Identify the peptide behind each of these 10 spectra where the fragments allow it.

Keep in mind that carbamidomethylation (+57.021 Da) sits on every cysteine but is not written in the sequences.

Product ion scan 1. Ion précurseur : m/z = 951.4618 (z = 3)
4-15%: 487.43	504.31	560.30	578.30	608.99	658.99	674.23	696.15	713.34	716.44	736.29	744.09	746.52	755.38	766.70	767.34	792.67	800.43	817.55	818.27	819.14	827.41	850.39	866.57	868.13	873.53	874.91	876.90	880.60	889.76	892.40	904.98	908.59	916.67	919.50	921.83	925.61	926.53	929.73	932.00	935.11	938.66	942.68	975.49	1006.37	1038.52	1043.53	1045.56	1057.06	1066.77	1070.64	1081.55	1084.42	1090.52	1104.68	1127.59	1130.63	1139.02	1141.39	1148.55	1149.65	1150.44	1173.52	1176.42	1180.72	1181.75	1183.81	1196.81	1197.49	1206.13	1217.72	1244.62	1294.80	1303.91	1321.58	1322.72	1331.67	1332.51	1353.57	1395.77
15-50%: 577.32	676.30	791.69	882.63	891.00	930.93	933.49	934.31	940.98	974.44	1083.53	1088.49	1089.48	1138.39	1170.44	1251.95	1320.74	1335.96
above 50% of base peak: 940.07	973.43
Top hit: LVDIICDKM[Oxidation]SESLDQDPSLVNSQTK picked at isotope +1, 0.98
Modified residues: oxidation on M9
Calculated mass: 2850.3627 Da
Assigned peaks:
y5: 577.32
y5 M+1: 578.30
y6: 676.30
y23 3+: 880.60
b15 2+: 882.63
b16-H2O 2+: 930.93
b16 2+: 940.07
y9: 973.43
y10: 1088.49
y10 M+1: 1089.48
y20 2+: 1149.65
b10-H2O: 1173.52
y21 2+: 1206.13
y12: 1331.67
y12 M+1: 1332.51
b24 2+: 1353.57

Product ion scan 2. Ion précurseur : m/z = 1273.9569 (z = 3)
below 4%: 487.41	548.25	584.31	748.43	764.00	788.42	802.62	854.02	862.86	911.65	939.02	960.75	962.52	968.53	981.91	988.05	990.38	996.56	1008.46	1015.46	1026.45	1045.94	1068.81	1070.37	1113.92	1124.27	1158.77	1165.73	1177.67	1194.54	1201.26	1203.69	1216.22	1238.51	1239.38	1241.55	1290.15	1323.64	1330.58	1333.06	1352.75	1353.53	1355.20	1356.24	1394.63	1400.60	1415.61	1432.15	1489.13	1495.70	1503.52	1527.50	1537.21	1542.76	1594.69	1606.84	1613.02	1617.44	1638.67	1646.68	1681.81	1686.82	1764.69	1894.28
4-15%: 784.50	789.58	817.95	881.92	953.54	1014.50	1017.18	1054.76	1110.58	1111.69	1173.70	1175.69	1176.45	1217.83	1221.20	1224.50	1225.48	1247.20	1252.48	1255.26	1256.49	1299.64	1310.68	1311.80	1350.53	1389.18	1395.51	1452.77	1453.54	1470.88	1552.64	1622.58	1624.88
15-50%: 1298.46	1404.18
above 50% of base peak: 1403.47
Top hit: IIADSAASDAVPLPNCSDSNWGPGIPVDQLGLEPSQK picked at isotope +1, 0.60; else IIADSAASDAVPLPNCSDSN[Deamidated]WGPGIPVDQLGLEPSQK, 0.20; else IIADSAASDAVPLPN[Deamidated]CSDSNWGPGIPVDQLGLEPSQK, 0.05
The extra dalton could be deamidation or an isotope peak.
Assigned peaks for the first candidate:
y16 2+: 817.95
b11: 1014.50
b11 M+1: 1015.46
b12: 1111.69
b13: 1224.50
b13 M+1: 1225.48
y24 2+: 1298.46
y12: 1310.68
y12 M+1: 1311.80
y26 2+: 1403.47
y27 2+: 1452.77
y31 2+: 1624.88

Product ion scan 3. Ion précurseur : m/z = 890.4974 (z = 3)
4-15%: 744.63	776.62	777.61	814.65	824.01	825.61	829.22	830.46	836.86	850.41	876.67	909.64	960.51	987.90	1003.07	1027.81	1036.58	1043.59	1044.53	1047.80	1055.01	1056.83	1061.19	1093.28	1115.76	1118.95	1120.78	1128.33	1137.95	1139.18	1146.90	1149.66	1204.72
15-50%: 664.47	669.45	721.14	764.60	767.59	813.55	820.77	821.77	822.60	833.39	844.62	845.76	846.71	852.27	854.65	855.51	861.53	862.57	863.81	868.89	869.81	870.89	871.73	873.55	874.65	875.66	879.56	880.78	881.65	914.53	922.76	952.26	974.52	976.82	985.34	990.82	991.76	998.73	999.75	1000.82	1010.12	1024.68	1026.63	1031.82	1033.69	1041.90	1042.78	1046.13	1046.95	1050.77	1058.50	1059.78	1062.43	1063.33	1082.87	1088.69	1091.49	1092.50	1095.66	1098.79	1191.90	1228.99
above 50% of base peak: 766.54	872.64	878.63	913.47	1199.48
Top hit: IVIDDLPIFMGLISDLFPALNVPR picked at isotope +1, 0.35
Assigned peaks:
b12 2+: 664.47
y6 or b6: 669.45
b13 2+: 721.14
b14 2+: 764.60
y7: 766.54
y7 M+1: 767.59
b8-H2O: 861.53
b16 2+: 878.63
y8: 913.47
y8 M+1: 914.53
y17 2+ or b17 2+: 952.26
b18-H2O 2+ or y18-H2O 2+: 991.76
y18 2+ or b18 2+: 1000.82
y9 or b9: 1026.63
b21 2+: 1149.66
b22 2+: 1199.48
y22 2+: 1228.99

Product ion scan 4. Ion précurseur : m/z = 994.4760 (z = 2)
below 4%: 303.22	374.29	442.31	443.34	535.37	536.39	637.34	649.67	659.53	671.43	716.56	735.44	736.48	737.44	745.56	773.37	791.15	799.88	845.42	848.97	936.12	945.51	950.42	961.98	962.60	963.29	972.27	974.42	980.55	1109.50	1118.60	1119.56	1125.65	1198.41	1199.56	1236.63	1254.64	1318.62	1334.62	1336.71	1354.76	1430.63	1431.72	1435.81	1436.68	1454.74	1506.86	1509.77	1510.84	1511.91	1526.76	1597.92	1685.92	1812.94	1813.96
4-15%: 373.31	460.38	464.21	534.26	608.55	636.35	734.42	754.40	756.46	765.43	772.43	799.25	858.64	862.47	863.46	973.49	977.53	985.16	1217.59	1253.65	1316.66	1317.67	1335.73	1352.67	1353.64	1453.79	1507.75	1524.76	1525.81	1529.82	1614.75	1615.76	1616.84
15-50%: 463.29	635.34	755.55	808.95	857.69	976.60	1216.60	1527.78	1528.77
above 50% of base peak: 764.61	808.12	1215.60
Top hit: CLVSPNTPQQQVTACQR picked at isotope +1, 0.98
Modified residues: only the fixed ones
Calculated mass: 1985.9411 Da
Assigned peaks:
y2: 303.22
b3: 373.31
b3 M+1: 374.29
b4-H2O: 442.31
b4: 460.38
y3: 463.29
y3 M+1: 464.21
y4: 534.26
y4 M+1: 535.37
y10 2+: 608.55
y5: 635.34
y5 M+1: 636.35
b6: 671.43
y6: 734.42
y6 M+1: 735.44
b7-H2O: 754.40
y13-H2O 2+ or b7-NH3: 755.55
y13 2+: 764.61
b7: 772.43
b7 M+1: 773.37
y14 2+: 808.12
y15 2+: 857.69
y7: 862.47
y7 M+1: 863.46
y8-NH3: 973.49
y8-NH3 M+1: 974.42
precursor-H2O 2+: 985.16
b10: 1125.65
y10: 1215.60
y10 M+1: 1216.60
b11: 1253.65
b11 M+1: 1254.64
y11: 1316.66
b12-H2O: 1334.62
b12-NH3: 1335.73
b12-NH3 M+1: 1336.71
b12: 1352.67
b12 M+1: 1353.64
b13-H2O: 1435.81
b13: 1453.79
b13 M+1: 1454.74
b14-NH3: 1507.75
y13-NH3: 1510.84
y13-NH3 M+1: 1511.91
b14: 1524.76
b14 M+1: 1525.81
y13: 1527.78
y13 M+1: 1528.77
y14-NH3: 1597.92
y14: 1614.75
y14 M+1: 1615.76

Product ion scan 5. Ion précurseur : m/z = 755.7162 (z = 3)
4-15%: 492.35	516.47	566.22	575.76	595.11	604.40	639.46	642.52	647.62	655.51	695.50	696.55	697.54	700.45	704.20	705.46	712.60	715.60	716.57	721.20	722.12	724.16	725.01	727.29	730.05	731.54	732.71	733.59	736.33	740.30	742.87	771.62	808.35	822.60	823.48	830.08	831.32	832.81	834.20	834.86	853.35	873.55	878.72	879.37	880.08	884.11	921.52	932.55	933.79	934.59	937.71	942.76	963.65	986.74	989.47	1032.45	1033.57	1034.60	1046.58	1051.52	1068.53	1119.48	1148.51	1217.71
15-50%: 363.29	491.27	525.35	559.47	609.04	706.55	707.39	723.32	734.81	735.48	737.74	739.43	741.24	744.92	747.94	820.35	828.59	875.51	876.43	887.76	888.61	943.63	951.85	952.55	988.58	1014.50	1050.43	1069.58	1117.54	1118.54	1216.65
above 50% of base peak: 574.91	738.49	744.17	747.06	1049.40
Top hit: KLVNEAGYLEVN[Deamidated]NDTLQSTR, 0.80; else KLVNEAGYLEVNN[Deamidated]DTLQSTR, 0.20
These differ only in where the modification sits.
Assigned peaks for the first candidate:
y4: 491.27
b10 2+: 559.47
y10 2+: 574.91
y5: 604.40
b11 2+: 609.04
y11 2+: 639.46
b13 2+: 723.32
y7: 820.35
b15 2+: 831.32
b8: 875.51
b9: 988.58
y9-NH3: 1032.45
y9: 1049.40
y9 M+1: 1050.43
b10: 1117.54
b10 M+1: 1118.54
y10: 1148.51
b11: 1216.65
b11 M+1: 1217.71

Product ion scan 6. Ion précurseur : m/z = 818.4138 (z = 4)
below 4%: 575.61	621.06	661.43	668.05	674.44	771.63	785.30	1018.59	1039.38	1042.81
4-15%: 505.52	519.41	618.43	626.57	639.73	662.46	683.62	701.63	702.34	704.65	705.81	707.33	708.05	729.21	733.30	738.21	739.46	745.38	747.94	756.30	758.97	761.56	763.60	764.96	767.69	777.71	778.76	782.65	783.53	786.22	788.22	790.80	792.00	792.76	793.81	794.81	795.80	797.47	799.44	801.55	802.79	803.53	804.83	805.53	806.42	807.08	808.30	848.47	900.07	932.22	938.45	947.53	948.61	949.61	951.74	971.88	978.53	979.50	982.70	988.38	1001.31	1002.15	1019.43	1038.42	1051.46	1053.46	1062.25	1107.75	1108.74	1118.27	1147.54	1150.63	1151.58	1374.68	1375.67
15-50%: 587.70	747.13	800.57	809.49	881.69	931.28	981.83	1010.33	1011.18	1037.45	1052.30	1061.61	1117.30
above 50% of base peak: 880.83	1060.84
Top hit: SDHSYAYNVITGTTPVVVHGN[Deamidated]GPIKPEFNR, 0.70; else SDHSYAYNVITGTTPVVVHGNGPIKPEFNR picked at isotope +1, 0.15
The extra dalton could be deamidation or an isotope peak.
Assigned peaks for the first candidate:
b9 2+: 519.41
b11 2+: 626.57
y5: 662.46
y20 3+: 708.05
b15 2+: 804.83
y16 2+: 880.83
b8: 938.45
y18 2+: 981.83
y19 2+: 1010.33
b9-H2O: 1019.43
b9: 1037.45
b9 M+1: 1038.42
y20-H2O 2+: 1052.30
y20 2+: 1060.84
y29 3+: 1062.25
b10: 1150.63
b10 M+1: 1151.58

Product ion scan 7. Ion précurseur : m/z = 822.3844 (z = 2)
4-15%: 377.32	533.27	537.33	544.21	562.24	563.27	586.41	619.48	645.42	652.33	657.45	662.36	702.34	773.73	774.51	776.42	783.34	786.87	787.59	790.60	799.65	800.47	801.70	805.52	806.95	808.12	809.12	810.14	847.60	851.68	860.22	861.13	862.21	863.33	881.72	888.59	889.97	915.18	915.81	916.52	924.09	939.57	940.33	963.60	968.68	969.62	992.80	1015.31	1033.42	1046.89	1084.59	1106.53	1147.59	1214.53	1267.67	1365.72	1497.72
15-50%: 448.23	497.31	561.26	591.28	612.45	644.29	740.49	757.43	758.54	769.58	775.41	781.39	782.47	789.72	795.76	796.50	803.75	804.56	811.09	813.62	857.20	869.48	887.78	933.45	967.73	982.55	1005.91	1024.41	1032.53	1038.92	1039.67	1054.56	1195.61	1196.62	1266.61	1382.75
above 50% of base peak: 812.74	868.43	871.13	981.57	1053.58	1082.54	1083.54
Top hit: M[Oxidation]NDALTLSEDYINK picked at isotope +1, 0.99
Modified residues: oxidation on M1
Calculated mass: 1641.7556 Da
Assigned peaks:
b4: 448.23
a5: 533.27
y4: 537.33
b5-NH3: 544.21
b5: 561.26
b5 M+1: 562.24
b6-H2O: 644.29
y5: 652.33
b6: 662.36
b7-H2O: 757.43
b7: 775.41
b7 M+1: 776.42
y6: 781.39
y6 M+1: 782.47
precursor-H2O 2+: 812.74
y7: 868.43
y7 M+1: 869.48
y8: 981.57
y8 M+1: 982.55
y9: 1082.54
y9 M+1: 1083.54
b10: 1106.53
y10: 1195.61
y10 M+1: 1196.62
y11: 1266.61
y11 M+1: 1267.67

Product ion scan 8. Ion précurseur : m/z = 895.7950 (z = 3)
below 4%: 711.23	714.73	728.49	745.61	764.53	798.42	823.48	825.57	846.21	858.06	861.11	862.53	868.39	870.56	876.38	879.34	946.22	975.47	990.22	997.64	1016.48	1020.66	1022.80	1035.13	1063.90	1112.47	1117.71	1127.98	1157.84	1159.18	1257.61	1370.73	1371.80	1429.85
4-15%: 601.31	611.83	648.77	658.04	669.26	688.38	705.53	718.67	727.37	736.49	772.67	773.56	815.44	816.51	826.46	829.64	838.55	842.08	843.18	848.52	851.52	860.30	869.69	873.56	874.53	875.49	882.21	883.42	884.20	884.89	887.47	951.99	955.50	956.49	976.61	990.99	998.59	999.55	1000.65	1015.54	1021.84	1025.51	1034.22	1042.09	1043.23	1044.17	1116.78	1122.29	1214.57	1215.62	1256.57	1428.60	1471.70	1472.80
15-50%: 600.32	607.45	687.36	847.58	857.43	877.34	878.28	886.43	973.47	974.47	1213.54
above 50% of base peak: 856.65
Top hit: KESSVLETVPSVNTPTEAQSPLQSR picked at isotope +1, 0.99
Modified residues: none
Calculated mass: 2683.3665 Da
Assigned peaks:
y5: 600.32
y5 M+1: 601.31
y11 2+: 607.45
y6: 687.36
y6 M+1: 688.38
b14-H2O 2+: 727.37
b14 2+: 736.49
y7: 815.44
y7 M+1: 816.51
y16-H2O 2+: 847.58
y16 2+: 856.65
y8-H2O: 868.39
b8: 874.53
b8 M+1: 875.49
y8: 886.43
y8 M+1: 887.47
b9-H2O: 955.50
b9: 973.47
b9 M+1: 974.47
b19 2+: 999.55
y9: 1015.54
y9 M+1: 1016.48
y11: 1213.54
y11 M+1: 1214.57
b12: 1256.57
b12 M+1: 1257.61
b13: 1370.73
b13 M+1: 1371.80
y13: 1428.60
b14: 1471.70
b14 M+1: 1472.80

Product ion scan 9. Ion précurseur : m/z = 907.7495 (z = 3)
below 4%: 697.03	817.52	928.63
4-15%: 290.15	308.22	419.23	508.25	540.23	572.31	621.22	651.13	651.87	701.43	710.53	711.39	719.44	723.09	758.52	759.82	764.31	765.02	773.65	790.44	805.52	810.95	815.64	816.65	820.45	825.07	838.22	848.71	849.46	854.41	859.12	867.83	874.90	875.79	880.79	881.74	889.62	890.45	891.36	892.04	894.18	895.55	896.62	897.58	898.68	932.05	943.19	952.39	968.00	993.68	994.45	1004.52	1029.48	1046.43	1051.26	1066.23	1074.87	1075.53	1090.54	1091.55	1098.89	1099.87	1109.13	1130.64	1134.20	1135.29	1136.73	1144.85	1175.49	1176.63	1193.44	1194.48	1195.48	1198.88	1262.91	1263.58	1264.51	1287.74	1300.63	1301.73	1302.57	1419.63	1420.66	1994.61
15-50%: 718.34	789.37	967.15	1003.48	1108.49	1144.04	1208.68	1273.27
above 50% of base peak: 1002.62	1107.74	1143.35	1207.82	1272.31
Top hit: LKTTN[Deamidated]GDNALTEGTEEEKAPIAEEC, 0.55; else LKTTNGDN[Deamidated]ALTEGTEEEKAPIAEEC, 0.20
These differ only in where the modification sits.
Assigned peaks for the first candidate:
y2-H2O: 290.15
y2: 308.22
y4: 508.25
y5: 621.22
y6: 718.34
y6 M+1: 719.44
y7: 789.37
y7 M+1: 790.44
b23 3+: 805.52
b24 3+: 848.71
b18 2+: 967.15
b19-H2O 2+: 993.68
b19 2+: 1002.62
y9: 1046.43
b20 2+: 1051.26
b21 2+: 1107.74
b11: 1130.64
b22 2+: 1143.35
y10: 1175.49
b23 2+: 1207.82
b24 2+: 1272.31

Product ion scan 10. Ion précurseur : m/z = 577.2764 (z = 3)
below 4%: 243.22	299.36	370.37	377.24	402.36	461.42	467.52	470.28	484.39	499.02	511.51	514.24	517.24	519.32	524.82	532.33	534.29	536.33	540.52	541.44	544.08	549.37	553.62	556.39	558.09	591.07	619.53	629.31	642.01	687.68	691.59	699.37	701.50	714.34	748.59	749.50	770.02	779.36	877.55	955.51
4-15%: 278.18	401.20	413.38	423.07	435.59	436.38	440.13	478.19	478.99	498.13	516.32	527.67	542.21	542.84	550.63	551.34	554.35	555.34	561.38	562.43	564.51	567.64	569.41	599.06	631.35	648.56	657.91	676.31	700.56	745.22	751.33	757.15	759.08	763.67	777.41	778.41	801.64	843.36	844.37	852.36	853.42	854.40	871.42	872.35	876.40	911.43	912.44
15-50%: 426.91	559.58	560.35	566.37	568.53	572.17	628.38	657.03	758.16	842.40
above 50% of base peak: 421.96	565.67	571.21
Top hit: QSDSGN[Deamidated]GKLPNDNNIR, 0.95
Modified residues: deamidation on N6
Calculated mass: 1728.8027 Da
Source protein: Uncharacterized protein (CGI_10013145, K1QA39)
Assigned peaks:
y7 2+: 421.96
y8 2+: 478.19
y4: 516.32
y4 M+1: 517.24
y9 2+: 542.21
y11 2+: 628.38
y5: 631.35
y12 2+: 657.03
y13 2+: 700.56
y14 2+: 758.16
y7: 842.40
y7 M+1: 843.36
y8: 955.51

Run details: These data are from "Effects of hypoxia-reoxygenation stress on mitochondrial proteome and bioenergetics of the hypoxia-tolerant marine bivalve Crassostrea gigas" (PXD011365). The sample derives from Magallana gigas. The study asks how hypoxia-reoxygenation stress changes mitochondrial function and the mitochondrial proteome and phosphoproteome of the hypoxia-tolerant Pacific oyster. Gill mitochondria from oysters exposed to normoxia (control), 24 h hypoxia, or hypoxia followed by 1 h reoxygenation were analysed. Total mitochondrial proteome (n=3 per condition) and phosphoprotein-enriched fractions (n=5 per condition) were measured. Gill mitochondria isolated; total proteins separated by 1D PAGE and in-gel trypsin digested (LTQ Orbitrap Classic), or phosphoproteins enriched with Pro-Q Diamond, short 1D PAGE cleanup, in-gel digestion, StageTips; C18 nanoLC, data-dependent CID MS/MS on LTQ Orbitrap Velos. Cleaved with trypsin. Fragment masses are of low resolution, good to about 0.5 m/z.